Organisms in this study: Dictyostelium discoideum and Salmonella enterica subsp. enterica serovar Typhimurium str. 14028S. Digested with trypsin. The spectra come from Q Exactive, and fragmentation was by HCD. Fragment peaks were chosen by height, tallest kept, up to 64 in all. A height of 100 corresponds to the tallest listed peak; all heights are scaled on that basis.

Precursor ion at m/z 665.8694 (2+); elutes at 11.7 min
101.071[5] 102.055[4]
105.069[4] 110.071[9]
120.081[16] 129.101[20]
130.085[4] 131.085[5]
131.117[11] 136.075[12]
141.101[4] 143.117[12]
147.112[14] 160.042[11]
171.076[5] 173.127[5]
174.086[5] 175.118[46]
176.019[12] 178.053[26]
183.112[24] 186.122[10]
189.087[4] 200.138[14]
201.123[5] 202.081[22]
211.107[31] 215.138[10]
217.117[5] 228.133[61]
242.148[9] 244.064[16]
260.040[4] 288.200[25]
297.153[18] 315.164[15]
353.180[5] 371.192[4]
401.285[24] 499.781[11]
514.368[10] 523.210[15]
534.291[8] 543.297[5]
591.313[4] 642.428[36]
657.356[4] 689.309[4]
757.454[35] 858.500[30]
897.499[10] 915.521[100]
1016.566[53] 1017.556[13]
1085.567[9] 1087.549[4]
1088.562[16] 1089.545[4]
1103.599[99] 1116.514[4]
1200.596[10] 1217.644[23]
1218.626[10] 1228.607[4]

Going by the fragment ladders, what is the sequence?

The precursor ion (m/z 665.8694, charge 2+) has a neutral mass of 1329.724 Da.

Reading the y ions from the C-terminus, with water plus a proton (19.018) as the start:
y1 175.118: +156.100 = R
y2 288.200: +113.082 = L/I
y3 401.285: +113.085 = L/I
y4 514.368: +113.083 = L/I
y5 642.428: +128.060 = Q
y6 757.454: +115.026 = D
y7 858.500: +101.046 = T
y8 915.521: +57.021 = G
y9 1016.566: +101.045 = T
y10 1103.599: +87.033 = S
y11 1217.644: +114.045 = N
Going from the last y ion to the whole peptide (MH+): 113.09 = L/I

b series, N-terminal residue first, counted from a proton (1.007):
b2 228.133: +227.126 = a gap, perhaps A + R, or L/I + N, or Q + V
b3 315.164: +87.031 = S
b 689.309: +374.145 = an unread stretch

Peptide match INSTGTDQLIIR; calc. mass 1329.725 Da. Note that the steps do not separate L from I.

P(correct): 99%
Explained peaks: y1+ 175.118 | y2+ 288.200 | y3+ 401.285 | y4+ 514.368 | y5+ 642.428 | y6+ 757.454 | y7+ 858.500 | y8+ 915.521 | y9+ 1016.566 | y10+ 1103.599 | y11+ 1217.644 | b2+ 228.133 | b3+ 315.164 | b7+ 689.309 | y9-H2O++ 499.781 | y10-H2O++ 543.297 | b2-NH3+ 211.107 | b3-H2O+ 297.153 | a2+ 200.138 | precursor-NH3++ 657.356 | ST-H2O internal 171.076 | NS-CO internal 174.086 | ST internal 189.087 | NS internal 202.081 | QL internal 242.148 | immonium Q 101.071